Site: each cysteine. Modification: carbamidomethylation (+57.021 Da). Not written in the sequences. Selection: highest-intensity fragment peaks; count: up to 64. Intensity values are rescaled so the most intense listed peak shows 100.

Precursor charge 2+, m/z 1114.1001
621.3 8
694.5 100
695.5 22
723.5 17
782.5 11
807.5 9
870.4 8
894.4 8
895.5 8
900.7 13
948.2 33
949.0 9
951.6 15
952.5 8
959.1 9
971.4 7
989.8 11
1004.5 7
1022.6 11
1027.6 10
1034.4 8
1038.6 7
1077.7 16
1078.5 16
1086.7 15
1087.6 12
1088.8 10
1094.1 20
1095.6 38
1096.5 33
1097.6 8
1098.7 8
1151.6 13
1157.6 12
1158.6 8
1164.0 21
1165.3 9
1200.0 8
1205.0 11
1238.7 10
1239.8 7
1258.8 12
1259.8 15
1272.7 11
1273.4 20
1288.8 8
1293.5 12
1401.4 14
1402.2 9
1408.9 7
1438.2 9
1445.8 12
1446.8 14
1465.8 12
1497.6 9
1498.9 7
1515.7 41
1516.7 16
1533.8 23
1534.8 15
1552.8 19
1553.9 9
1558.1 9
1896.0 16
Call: SSTGAASISGGLSEAGSLPPLVLR
Match probability: 90%
Competing matches: none
Calculated monoisotopic mass: 2226.1856 Da
Cleavages seen: 11 of 23
From protein: Large ribosomal subunit protein uL4m (CHLRE_12g520400v5, A0A2K3D422)
Protein positions: 63-86
Taxon: Chlamydomonas reinhardtii
Cleavage: one end was not made by the enzyme
Order taken from the database: S1-G4, A5-I8, G11-L12, P19-R24
Peaks accounted for: y6 at 694.5; y7 at 807.5; y8 at 894.4; y9 at 951.6; y10 at 1022.6; y11 at 1151.6; y12 at 1238.7; y14 at 1408.9; y15 at 1465.8; y16 at 1552.8; y20(2+) at 948.2; b18 at 1533.8; y10-H2O at 1004.5; b12-H2O at 971.4; b18-H2O at 1515.7; y6+i at 695.5; y9+i at 952.5; y12+i at 1239.8; b18-H2O+i at 1516.7; y16+i at 1553.9

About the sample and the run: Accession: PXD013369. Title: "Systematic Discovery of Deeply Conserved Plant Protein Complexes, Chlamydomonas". The material is from Chlamydomonas reinhardtii. The sample: run type: fraction series; strain: UTEX 2337 (cell wall-less); material: whole cells; extract: nuclear extract (CelLytic PN kit); method: size exclusion fractionation (BioSep-SEC-s4000), Orbitrap Fusion; fraction: 14. Cleaved with trypsin. Fragments were measured at unit resolution, so match them within 0.5 m/z.